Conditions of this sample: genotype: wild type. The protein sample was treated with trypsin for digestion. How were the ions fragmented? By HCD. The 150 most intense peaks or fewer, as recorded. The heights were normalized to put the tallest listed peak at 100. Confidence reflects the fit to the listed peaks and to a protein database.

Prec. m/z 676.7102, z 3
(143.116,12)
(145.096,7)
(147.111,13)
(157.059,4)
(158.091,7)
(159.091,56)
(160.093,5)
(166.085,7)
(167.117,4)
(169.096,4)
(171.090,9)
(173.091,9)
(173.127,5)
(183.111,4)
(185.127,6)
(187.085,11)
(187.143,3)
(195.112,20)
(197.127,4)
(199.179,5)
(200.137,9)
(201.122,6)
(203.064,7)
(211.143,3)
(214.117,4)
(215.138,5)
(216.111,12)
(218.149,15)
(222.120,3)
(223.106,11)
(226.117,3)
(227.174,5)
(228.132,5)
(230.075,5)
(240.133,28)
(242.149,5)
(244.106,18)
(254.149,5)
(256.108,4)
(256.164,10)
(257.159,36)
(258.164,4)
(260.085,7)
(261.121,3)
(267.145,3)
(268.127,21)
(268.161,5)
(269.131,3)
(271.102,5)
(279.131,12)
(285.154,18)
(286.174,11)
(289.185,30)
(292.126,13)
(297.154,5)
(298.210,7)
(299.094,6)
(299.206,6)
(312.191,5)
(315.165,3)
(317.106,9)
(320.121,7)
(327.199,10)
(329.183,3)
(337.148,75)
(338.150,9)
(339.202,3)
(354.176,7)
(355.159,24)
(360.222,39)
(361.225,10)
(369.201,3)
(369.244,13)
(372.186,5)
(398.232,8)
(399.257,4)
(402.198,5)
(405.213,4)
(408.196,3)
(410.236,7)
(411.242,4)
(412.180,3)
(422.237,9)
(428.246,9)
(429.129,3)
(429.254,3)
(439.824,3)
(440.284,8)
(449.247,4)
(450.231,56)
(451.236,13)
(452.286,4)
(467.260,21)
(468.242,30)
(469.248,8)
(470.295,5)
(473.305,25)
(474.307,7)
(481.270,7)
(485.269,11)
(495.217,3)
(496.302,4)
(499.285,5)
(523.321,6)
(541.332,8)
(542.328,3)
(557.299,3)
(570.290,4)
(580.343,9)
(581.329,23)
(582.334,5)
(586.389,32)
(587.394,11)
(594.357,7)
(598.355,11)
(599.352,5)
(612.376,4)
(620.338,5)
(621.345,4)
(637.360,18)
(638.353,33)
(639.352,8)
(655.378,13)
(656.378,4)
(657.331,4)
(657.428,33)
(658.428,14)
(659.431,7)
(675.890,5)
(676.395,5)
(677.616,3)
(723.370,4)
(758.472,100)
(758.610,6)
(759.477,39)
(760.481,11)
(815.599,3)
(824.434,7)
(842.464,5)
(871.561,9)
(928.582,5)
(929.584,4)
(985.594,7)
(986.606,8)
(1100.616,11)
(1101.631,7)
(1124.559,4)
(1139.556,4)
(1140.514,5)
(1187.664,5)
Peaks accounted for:
y1	147.111
y2	218.149
y3	289.185
y3++	145.096
y4	360.222
y5	473.305
y6	586.389
y7	657.428
y8	758.472
y9	871.561
y10	928.582
y11	985.594
y12	1100.616
y13	1187.664
b2	285.154
b3	372.186
b4	485.269
b5	598.355
b6	655.378
y2-H2O	200.137
y2-NH3	201.122
b2-H2O	267.145
b2-NH3	268.127
b3-H2O	354.176
b3-NH3	355.159
b4-H2O	467.260
b4-NH3	468.242
b5-H2O	580.343
b5-NH3	581.329
b6-H2O	637.360
b6-NH3	638.353
b7-NH3	824.434
b11-H2O	1139.556
b11-NH3	1140.514
a1	158.091
a2	257.159
TA internal	173.091
AL internal	185.127
IT-CO internal	187.143
IT-H2O internal	197.127
LL-CO internal	199.179
SD internal	203.064
AAA internal	214.117
IT internal	215.138
GW-CO internal	216.111
LL internal	227.174
GGI internal	228.132
DGG internal	230.075
GW internal	244.106
IAA internal	256.164
SDG internal	260.085
ITA internal	286.174
ALI internal	298.210
SDGG internal	317.106
IAAA internal	327.199
GGIT internal	329.183
ALIA internal	369.244
ITAL internal	399.257
imm. W	159.091
imm. W isotope	160.093
a2 isotope	258.164
b2-NH3 isotope	269.131
y4 isotope	361.225
b4-NH3 isotope	469.248
y5 isotope	474.307
b5-NH3 isotope	582.334
y6 isotope	587.394
b5 isotope	599.352
b6-NH3 isotope	639.352
b6 isotope	656.378
y7 isotope	658.428
y7 2nd isotope	659.431
y8 isotope	759.477
y8 2nd isotope	760.481
y10 isotope	929.584
Possible sequences:
1. [Carbamidomethyl]-QVSLLGWSDGGITALIAAAK - tentative, 45%
2. something unlisted - tentative, 55%